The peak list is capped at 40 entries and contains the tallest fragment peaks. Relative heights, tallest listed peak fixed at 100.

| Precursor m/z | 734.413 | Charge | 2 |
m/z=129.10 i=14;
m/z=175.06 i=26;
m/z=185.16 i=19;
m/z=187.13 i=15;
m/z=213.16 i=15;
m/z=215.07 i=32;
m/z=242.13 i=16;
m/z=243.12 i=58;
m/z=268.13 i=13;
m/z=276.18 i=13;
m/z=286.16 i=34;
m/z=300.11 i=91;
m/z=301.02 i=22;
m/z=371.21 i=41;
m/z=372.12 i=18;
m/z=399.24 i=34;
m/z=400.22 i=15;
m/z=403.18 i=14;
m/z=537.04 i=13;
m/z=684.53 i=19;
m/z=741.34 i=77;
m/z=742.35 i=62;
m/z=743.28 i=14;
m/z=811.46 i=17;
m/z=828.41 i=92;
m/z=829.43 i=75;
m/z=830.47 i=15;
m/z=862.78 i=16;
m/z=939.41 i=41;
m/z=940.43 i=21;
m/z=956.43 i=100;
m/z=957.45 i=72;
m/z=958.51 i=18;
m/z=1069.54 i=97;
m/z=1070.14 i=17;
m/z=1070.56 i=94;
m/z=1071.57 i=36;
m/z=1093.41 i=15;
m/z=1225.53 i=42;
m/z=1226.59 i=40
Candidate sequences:
#1 IEGVIQSPQLVER: near certain
Calculated monoisotopic mass: 1466.8093 Da | Bond coverage: 8 of 12 | Protein's organism: Trichodesmium erythraeum | Measured neutral mass: 1466.811 Da
Identified fragments:
ion	m/z
y1	175.06
y3	403.18
y6	741.34
y7	828.41
y8	956.43
y9	1069.54
y11	1225.53
b2	243.12
b3	300.11
b4	399.24
y7-NH3	811.46
y8-NH3	939.41
a2	215.07
y6²⁺ or a4	371.21
y8-NH3 iso1	940.43
y8 iso1	957.45
y11 iso1	1226.59

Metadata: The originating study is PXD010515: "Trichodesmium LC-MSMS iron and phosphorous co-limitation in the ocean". The sample was taken from Trichodesmium erythraeum IMS101. The protein sample was treated with trypsin for digestion. Recorded on Orbitrap Fusion. Fragment masses are of low resolution, good to about 0.5 m/z.